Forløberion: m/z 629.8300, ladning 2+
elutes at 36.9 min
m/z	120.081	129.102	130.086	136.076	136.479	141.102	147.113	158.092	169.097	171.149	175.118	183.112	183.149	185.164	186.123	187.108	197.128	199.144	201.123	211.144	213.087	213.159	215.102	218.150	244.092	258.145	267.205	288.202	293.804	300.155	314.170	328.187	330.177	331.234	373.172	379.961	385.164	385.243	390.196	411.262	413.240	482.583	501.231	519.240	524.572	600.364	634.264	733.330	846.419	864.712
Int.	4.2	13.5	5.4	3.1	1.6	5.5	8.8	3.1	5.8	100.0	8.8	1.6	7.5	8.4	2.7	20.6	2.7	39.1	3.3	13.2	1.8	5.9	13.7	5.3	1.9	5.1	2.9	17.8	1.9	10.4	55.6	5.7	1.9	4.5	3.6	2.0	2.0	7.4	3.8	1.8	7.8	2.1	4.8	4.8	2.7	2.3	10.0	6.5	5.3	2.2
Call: VVDVIVDENEK
Reliability: 0.99
Modified residues: none
Error: +0.2 ppm
Matched intensity: 73%
Backbone bonds with an ion: 8 of 10
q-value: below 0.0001
Protein: Transcription termination/antitermination protein NusA (nusA, A0A0B6AQV5)
Protein positions: 292-302
Stretches of unproven order: N9-E10
Peak identities: y1 = 147.113, y3 = 390.196, y4 = 519.240, y5 = 634.264, y6 = 733.330, y7 = 846.419, b2 = 199.144, b3 = 314.170, b4 = 413.240, y1-H2O = 129.102, y1-NH3 = 130.086, y2-H2O = 258.145, y3-NH3 = 373.172, y4-H2O = 501.231, a2 = 171.149, a4 = 385.243, internal VI-CO = 185.164, internal VD-CO = 187.108, internal VI = 213.159, internal VD = 215.102, internal EN = 244.092, internal DVI = 328.187

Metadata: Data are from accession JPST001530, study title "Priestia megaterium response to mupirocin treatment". The sample was prepared from Priestia megaterium NBRC 15308 = ATCC 14581. Sample conditions: strain: NBRC 15308 (ATCC 14581). Digestion: trypsin. Instrument: Q Exactive.